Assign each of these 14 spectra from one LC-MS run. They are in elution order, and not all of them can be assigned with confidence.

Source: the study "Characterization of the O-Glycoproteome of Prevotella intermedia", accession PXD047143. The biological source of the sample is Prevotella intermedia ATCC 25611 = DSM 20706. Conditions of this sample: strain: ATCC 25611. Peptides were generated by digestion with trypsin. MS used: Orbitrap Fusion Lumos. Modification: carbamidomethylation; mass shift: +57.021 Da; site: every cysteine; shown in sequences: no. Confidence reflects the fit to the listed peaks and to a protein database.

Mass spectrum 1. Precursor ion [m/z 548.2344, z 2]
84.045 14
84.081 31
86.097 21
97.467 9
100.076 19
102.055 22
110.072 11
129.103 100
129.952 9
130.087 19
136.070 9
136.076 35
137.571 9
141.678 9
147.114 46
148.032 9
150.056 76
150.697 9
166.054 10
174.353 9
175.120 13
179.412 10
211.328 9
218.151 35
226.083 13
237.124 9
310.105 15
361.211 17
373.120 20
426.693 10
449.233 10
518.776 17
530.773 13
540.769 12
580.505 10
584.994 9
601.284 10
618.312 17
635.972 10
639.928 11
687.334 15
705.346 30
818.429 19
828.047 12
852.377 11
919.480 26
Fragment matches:
y1 147.114
y2 218.151
y3 361.211
y5 618.312
y6 705.346
y7 852.377
y7++ 426.693
y1-H2O 129.103
y1-NH3 130.087
y5-NH3 601.284
y6-H2O 687.334
b2-H2O 226.083
b3-H2O 373.120
a1 102.055
imm. E-H2O 84.045
imm. K-NH3 84.081
Putative peptide: ENM(ox)SQEE(me)AK
ID confidence: probable, 85%
Modifications: oxidation on M3 and methylation on E7
Error: -0.7 ppm
Bonds covered: 6 of 8

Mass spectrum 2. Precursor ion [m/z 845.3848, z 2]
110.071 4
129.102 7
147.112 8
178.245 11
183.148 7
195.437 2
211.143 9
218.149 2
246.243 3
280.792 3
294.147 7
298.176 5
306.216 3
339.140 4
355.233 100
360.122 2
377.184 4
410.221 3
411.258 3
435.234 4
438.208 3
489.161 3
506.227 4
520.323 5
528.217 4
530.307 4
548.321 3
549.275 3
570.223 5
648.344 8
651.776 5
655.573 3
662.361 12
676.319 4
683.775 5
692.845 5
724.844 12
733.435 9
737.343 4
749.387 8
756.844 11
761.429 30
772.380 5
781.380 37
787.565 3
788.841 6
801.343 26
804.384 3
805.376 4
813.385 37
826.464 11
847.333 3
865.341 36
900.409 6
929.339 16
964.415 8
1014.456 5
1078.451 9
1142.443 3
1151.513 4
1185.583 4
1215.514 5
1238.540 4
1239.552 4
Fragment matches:
y1 147.112
y2 294.147
y7 929.339
y9 1142.443
y11++ 683.775
y13++ 788.841
b2 211.143
b4 411.258
b5 548.321
b6 662.361
b7 761.429
y1-H2O 129.102
y7-CH4SO 865.341
y9-CH4SO 1078.451
y10-CH4SO 1215.514
y11-CH4SO++ 651.776
y13-CH4SO++ 756.844
b3-H2O 306.216
b5-H2O 530.307
a2 183.148
a5 520.323
a7 733.435
prec-CH4SO++ 813.385
PLS internal 298.176
SHN internal 339.140
PLSH internal 435.234
SHNV internal 438.208
PLSHN internal 549.275
PLSHNV internal 648.344
imm. H 110.071
Putative peptide: LPLSHNVPM(diox)DEMM(ox)K
ID confidence: possible, 60%
Also possible: LPLSHNVPMDEM(diox)M(ox)K [unlikely, 25%]
Too few site-determining ions to place the modification firmly.

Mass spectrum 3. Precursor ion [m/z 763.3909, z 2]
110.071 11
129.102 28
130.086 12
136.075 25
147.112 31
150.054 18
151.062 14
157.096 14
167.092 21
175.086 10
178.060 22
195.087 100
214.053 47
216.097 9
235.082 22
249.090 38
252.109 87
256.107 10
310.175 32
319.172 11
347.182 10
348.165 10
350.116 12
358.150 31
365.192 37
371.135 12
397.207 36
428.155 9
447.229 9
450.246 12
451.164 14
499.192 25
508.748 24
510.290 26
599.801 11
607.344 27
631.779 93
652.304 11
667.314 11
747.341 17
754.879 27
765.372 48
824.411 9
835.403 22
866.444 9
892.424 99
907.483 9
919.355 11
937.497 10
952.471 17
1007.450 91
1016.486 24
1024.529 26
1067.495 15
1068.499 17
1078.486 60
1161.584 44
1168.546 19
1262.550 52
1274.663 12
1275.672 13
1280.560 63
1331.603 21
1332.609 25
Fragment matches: none made
Putative peptide: unknown

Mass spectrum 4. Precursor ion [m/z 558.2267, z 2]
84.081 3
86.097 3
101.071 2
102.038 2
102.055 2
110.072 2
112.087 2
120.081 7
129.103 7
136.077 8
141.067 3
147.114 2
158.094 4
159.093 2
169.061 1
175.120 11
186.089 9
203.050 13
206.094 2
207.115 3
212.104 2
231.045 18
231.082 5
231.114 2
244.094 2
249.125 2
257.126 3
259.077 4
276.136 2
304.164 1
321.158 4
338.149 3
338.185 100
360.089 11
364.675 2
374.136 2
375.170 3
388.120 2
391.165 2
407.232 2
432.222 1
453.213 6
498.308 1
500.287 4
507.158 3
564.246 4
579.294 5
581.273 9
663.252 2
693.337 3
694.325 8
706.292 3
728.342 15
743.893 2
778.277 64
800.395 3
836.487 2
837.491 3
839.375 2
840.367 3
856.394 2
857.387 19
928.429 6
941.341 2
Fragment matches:
y1 175.120
y2 338.185
y3 453.213
y4 581.273
y5 728.342
y5++ 364.675
y6 857.387
b2 259.077
b3 388.120
b5 663.252
b6 778.277
b7 941.341
y1-NH3 158.094
y2-NH3 321.158
y4-NH3 564.246
y6-H2O 839.375
y6-NH3 840.367
a2 231.082
QD internal 244.094
FQ internal 276.136
FQD internal 391.165
imm. Q 101.071
imm. E 102.055
imm. R-NH3 112.087
imm. F 120.081
imm. Y 136.077
Putative peptide: M(ox)E(-h2o)EFQDYR
ID confidence: probable, 90%
Modifications: oxidation on M1 and dehydration on E2
Error: -0.1 ppm
Bonds covered: 6 of 7

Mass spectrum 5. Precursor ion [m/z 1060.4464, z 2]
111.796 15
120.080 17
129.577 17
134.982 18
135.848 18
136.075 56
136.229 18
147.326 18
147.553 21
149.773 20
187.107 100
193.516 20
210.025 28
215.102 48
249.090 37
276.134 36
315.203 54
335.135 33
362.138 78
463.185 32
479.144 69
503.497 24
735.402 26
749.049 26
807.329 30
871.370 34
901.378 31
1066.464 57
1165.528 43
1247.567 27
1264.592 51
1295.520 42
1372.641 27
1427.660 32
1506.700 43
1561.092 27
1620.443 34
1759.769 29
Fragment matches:
y8 1066.464
y9 1165.528
y10 1264.592
y11 1427.660
b2 215.102
b3 362.138
b4 463.185
y2-H2O 276.134
y10-NH3 1247.567
y14-NH3++ 871.370
a2 187.107
M(ox)T internal 249.090
M(ox)TDD internal 479.144
imm. F 120.080
imm. Y 136.075
Putative peptide: DVM(ox)TDDYVVKDHDYNQF
ID confidence: probable, 90%
Modifications: oxidation on M3
Error: -2.7 ppm
Bonds covered: 7 of 16
Protein's organism: Prevotella intermedia

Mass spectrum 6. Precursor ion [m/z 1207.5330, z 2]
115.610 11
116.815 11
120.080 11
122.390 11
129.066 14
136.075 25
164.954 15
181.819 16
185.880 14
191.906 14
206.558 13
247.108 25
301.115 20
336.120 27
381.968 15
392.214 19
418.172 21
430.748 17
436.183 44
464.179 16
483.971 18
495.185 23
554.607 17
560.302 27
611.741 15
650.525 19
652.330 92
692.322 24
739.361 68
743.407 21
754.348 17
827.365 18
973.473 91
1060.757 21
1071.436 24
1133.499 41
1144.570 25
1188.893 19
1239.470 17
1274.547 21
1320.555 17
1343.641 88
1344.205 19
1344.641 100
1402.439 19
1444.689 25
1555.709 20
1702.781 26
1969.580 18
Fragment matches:
y4 392.214
y6 652.330
y7 739.361
y9 973.473
y10 1133.499
y12 1343.641
y13 1444.689
y15 1702.781
b2 129.066
b4 301.115
b5 464.179
b10 1071.436
y14-H2O 1555.709
a5 436.183
DGY internal 336.120
PLCPHS internal 692.322
imm. F 120.080
imm. Y 136.075
y12 M+1 1344.641
Putative peptide: GADGYFTEETPLCPHSPYSASK
ID confidence: confident, 99%
Modifications: only the fixed ones
Error: -0.7 ppm
Bonds covered: 11 of 21

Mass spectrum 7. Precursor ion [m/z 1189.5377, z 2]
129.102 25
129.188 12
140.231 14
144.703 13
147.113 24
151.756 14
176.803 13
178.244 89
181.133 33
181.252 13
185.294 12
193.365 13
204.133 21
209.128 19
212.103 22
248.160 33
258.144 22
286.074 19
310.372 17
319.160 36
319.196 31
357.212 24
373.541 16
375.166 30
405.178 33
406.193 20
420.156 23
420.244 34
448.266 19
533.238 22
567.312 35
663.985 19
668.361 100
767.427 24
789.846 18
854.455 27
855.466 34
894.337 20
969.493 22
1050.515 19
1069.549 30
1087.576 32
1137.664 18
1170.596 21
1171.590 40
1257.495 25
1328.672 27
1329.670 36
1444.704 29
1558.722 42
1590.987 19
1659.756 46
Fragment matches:
y1 147.113
y2 248.160
y3 319.196
y4 420.244
y5 567.312
y6 668.361
y7 767.427
y8 854.455
y10 1069.549
y11 1170.596
y13 1328.672
y15 1558.722
y16 1659.756
b3 258.144
b4 405.178
b5 533.238
y1-H2O 129.102
SGM(ox)Q internal 420.156
y13 M+1 1329.670
Putative peptide: LSGM(ox)QWTDN(deam)GTTTNSVTFTATK
ID confidence: probable, 95%
Modifications: oxidation on M4 and deamidation on N9
Error: -5.7 ppm
Bonds covered: 16 of 21
Protein's organism: Prevotella intermedia

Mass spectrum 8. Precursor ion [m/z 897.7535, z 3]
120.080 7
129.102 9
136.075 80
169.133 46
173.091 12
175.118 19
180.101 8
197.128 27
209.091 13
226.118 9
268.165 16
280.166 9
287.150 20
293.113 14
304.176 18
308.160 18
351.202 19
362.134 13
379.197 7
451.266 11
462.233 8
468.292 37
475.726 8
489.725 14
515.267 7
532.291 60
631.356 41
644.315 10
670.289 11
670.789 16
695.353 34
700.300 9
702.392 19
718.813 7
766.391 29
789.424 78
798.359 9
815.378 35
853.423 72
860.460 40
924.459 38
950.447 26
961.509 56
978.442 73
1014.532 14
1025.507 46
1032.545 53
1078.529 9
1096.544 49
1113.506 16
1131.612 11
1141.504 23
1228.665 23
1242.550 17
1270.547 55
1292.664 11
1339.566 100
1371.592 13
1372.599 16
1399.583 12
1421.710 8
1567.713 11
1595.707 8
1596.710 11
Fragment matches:
y1 175.118
y4 532.291
y5 695.353
y6 766.391
y7 853.423
y8 924.459
y9 1025.507
y10 1096.544
y13 1421.710
b2 304.176
b4 515.267
b5 644.315
b7 815.378
b8 978.442
b8++ 489.725
b9 1141.504
b10 1270.547
b13 1595.707
b13++ 798.359
y4-CH4SO 468.292
y5-CH4SO 631.356
y6-CH4SO 702.392
y7-CH4SO 789.424
y8-CH4SO 860.460
y9-CH4SO 961.509
y10-CH4SO 1032.545
y10-H2O 1078.529
b2-NH3 287.150
a8 950.447
a9 1113.506
a10 1242.550
a13 1567.713
AT internal 173.091
YE internal 293.113
imm. F 120.080
imm. Y 136.075
b13 M+1 1596.710
Putative peptide: FRPNEGNYYES(fo)PIATASAYPLM(ox)R
ID confidence: likely, 70%

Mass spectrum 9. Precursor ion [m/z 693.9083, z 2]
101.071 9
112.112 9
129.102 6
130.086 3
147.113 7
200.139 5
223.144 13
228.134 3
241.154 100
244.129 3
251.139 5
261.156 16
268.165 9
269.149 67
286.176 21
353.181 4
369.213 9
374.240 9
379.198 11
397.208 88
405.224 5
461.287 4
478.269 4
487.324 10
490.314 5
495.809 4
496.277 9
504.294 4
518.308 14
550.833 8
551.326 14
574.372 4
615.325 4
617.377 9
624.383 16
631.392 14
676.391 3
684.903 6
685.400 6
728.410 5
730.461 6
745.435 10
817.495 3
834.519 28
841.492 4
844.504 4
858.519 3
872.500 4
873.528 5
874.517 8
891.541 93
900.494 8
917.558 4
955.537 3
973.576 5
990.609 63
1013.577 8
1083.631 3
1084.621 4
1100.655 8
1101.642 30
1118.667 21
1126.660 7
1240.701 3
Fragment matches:
y1 147.113
y2 261.156
y3 374.240
y4 487.324
y5 624.383
y7 834.519
y8 891.541
y9 990.609
y9++ 495.809
y10 1118.667
b2 269.149
b3 397.208
b4 496.277
b8 900.494
b9 1013.577
b10 1126.660
b11 1240.701
y1-H2O 129.102
y1-NH3 130.086
y2-NH3 244.129
y7-NH3 817.495
y8-NH3 874.517
y9-NH3 973.576
y10-NH3 1101.642
y10-NH3++ 551.326
b2-H2O 251.139
b3-H2O 379.198
b4-H2O 478.269
a2 241.154
a3 369.213
a8 872.500
prec-H2O++ 684.903
prec-NH3++ 685.400
QV-CO internal 200.139
QV internal 228.134
GPL internal 268.165
GPLH internal 405.224
PLHL internal 461.287
PLHLL internal 574.372
imm. Q 101.071
Putative peptide: (+26)-ELQVGPLHLLNK
ID confidence: likely, 80%

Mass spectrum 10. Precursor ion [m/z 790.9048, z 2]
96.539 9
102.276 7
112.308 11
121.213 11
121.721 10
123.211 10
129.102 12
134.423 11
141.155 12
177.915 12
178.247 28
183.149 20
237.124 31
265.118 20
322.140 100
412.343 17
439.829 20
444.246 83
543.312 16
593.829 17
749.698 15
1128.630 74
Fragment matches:
y4 444.246
y5 543.312
y10 1128.630
b2 265.118
b3 322.140
y1-H2O 129.102
a2 237.124
Putative peptide: TYGMPLVEFVPAEK
ID confidence: probable, 90%
Modifications: none
Error: -0.4 ppm
Bonds covered: 5 of 13
Protein's organism: Prevotella intermedia

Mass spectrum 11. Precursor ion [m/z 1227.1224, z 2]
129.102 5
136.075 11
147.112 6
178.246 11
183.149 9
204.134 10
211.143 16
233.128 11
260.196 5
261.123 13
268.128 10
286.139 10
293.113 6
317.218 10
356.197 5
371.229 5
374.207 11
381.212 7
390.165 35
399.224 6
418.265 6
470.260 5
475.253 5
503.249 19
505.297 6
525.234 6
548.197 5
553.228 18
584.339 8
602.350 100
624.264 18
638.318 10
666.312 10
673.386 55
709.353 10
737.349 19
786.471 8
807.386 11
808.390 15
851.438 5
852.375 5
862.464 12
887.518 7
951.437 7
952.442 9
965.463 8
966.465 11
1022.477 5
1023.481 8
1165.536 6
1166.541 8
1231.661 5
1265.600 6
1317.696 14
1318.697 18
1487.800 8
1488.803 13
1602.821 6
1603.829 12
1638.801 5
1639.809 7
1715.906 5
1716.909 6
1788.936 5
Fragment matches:
y1 147.112
y2 204.134
y3 317.218
y4 418.265
y5 505.297
y6 602.350
y7 673.386
y8 786.471
y9 887.518
y12 1231.661
y17 1716.909
b2 211.143
b3 374.207
b4 503.249
b5 666.312
b6 737.349
b8 965.463
b9 1022.477
y1-H2O 129.102
y6-H2O 584.339
b3-H2O 356.197
a2 183.149
a4 475.253
a5 638.318
a6 709.353
PY-CO internal 233.128
PY internal 261.123
LDG internal 286.139
YE internal 293.113
PYE internal 390.165
LDGI internal 399.224
PYEY internal 553.228
PYEYA internal 624.264
imm. Y 136.075
Putative peptide: LPYEYALDGISN(deam)TQTIAPSTLGK
ID confidence: likely, 65%
Also possible: LPYEYALDGISNTQ(deam)TIAPSTLGK [unlikely, 35%]
Too few site-determining ions to place the modification firmly.

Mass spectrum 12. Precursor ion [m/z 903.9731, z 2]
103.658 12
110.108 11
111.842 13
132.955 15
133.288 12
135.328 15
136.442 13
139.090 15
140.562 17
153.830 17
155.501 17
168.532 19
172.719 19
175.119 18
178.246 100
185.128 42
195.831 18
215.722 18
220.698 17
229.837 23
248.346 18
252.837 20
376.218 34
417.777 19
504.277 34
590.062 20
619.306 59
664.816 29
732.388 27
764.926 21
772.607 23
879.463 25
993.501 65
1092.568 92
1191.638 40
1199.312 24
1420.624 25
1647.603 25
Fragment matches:
y4 376.218
y5 504.277
y6 619.306
y7 732.388
y8 879.463
y9 993.501
y10 1092.568
y11 1191.638
b2 185.128
Putative peptide: LALGCTVVNFLN(deam)QTGAK
ID confidence: probable, 95%
Modifications: deamidation on N12
Error: -1.6 ppm
Bonds covered: 9 of 16

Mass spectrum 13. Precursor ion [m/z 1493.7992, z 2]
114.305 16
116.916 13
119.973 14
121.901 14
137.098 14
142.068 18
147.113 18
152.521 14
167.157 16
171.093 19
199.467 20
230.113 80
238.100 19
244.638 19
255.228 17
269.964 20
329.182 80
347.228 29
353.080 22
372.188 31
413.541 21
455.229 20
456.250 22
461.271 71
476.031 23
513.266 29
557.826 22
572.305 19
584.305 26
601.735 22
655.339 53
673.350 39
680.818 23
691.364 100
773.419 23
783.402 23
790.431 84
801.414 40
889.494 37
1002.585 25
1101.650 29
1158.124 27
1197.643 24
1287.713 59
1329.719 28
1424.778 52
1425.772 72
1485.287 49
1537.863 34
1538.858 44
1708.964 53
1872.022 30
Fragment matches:
y1 147.113
y3 347.228
y4 461.271
y6 691.364
y7 790.431
y8 889.494
y9 1002.585
y10 1101.650
y12 1287.713
y13 1424.778
y14 1537.863
b2 230.113
b3 329.182
b7 673.350
b8 801.414
y5-H2O 572.305
b5-H2O 513.266
b6-H2O 584.305
b7-H2O 655.339
b8-H2O 783.402
a8 773.419
TAAQ internal 372.188
y13 M+1 1425.772
y14 M+1 1538.858
Putative peptide: TQVTTAAQVNTYGILHADVLVVTENSLK selected as M+1
ID confidence: confident, 99%
Modifications: none
Bonds covered: 15 of 27
Protein's organism: Prevotella intermedia

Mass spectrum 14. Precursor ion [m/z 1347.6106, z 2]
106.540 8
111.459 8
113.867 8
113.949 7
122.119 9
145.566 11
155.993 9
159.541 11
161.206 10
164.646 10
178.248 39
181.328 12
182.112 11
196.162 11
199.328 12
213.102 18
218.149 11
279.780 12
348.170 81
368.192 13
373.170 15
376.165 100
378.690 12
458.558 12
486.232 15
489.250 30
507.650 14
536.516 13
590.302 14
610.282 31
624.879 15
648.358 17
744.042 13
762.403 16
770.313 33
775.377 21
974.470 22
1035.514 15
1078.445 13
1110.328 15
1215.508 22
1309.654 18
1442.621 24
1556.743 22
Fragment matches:
y5 610.282
y6 770.313
y10 1215.508
y12 1442.621
b2 376.165
b3 489.250
b4 590.302
b6 775.377
b8 974.470
y3-NH3 373.170
a2 348.170
Putative peptide: (+26)-YWITQGQAMFNLSNMLCGYNEK
ID confidence: possible, 40%